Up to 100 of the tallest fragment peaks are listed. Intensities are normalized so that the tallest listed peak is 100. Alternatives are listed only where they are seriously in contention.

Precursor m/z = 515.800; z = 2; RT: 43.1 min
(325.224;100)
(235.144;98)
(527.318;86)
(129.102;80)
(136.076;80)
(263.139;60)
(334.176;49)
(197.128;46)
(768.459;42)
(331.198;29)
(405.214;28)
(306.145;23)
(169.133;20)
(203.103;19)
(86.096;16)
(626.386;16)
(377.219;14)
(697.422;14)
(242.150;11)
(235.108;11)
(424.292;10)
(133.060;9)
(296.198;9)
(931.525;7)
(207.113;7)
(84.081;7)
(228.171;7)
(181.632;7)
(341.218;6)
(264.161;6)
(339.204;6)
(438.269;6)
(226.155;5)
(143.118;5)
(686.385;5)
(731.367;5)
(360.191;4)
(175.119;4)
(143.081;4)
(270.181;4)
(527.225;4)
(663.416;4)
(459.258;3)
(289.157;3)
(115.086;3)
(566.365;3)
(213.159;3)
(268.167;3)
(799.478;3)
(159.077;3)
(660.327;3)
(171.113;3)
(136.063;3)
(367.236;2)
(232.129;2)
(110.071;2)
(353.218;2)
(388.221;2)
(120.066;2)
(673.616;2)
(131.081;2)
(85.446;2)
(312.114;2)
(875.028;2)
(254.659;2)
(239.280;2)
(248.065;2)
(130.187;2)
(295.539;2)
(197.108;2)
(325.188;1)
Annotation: imm(K-NH3) = 84.081, internal AA-CO = 115.086, imm(Y) = 136.076, internal AA = 143.081, internal AV-CO = 143.118, internal VP-CO = 169.133, internal AV = 171.113, internal VP = 197.128, y2 = 203.103, internal YA-CO = 207.113, internal KP = 226.155, internal VK = 228.171, internal YA = 235.108, a2 = 235.144, internal AAV = 242.150, b2 = 263.139, y5^2+ = 264.161, internal AVP = 268.167, internal VPV = 296.198, internal YAA = 306.145, internal PVK = 325.224, y3 = 331.198, b3 = 334.176, internal AAVP = 339.204, internal AVPV = 367.236, a4 = 377.219, b4 = 405.214, internal VPVK = 424.292, y5 = 527.318, y6 = 626.386, y7 = 697.422, y8 = 768.459, y9 = 931.525
Sequence: VYAAVPVKPS (prob. 99%)
Modifications: none; Chemical formula: C49H79N11O13; Backbone bonds with an ion: 7 of 9; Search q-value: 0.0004; Observed mass: 1029.585 Da; Cleavage: one end was not made by the enzyme

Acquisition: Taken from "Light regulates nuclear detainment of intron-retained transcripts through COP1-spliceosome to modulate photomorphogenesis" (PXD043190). The sample under study is from Arabidopsis thaliana. Sample details: genotype: DCS2 overexpression (YFP tag); treatment: immunoprecipitation bait DCS2 (YFP tag). enzyme=trypsin. The mass spectrometer used was Orbitrap Fusion, with HCD as the fragmentation method.